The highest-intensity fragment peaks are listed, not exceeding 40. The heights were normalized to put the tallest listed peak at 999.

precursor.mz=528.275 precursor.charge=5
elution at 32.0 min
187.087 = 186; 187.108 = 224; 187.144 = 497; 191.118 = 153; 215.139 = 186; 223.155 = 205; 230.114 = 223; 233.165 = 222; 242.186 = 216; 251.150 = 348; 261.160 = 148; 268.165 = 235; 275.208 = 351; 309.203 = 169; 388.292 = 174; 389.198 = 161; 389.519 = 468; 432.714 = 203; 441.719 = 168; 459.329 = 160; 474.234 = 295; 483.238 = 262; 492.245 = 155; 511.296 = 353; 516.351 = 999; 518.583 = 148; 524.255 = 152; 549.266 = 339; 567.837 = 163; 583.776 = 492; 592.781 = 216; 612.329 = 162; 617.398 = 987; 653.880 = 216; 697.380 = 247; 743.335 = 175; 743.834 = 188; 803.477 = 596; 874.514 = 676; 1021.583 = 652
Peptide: HLKGEETSTNSM(+15.99)ATIFAWTGALKK, 99%
PTMs: oxidation on M12
Share of listed intensity explained: 81%
Bonds covered: 15 of 23
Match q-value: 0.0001
Protein: Isocitrate dehydrogenase [NADP] (Cthe_0285, A3DC45)
Observed mass: 2636.339 Da
Residues whose order the peaks leave open: H1-L2, K3-S8, A13-T14
Labelled peaks:
187.144,int TI-CO
215.139,int TI
223.155,a2
230.114,int TGA
233.165,int IF-CO
242.186,int LK
251.150,b2
261.160,int IF
275.208,y2
309.203,y6^2+
388.292,y3
389.198,b7-H2O^2+
432.714,b8-H2O^2+
441.719,b8^2+
459.329,y4
483.238,b9-H2O^2+
492.245,b9^2+
511.296,y9^2+
516.351,y5
549.266,b10^2+
567.837,y10^2+
583.776,b11-H2O^2+
592.781,b11^2+
617.398,y6
653.880,y12^2+
743.335,b14-H2O^2+
743.834,b14-NH3^2+
803.477,y7
874.514,y8
1021.583,y9

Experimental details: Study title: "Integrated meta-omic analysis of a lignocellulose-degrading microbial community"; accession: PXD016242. Recorded for this sample: organism: SEM1b microbial consortium (Ruminiclostridium thermocellum, Coprothermobacter proteolyticus, Methanothermobacter thermautotrophicus and others); material: cells from culture; medium: spruce cellulose medium; time: 23 h. Digestion enzyme: trypsin. Data were collected with HCD fragmentation on Q Exactive.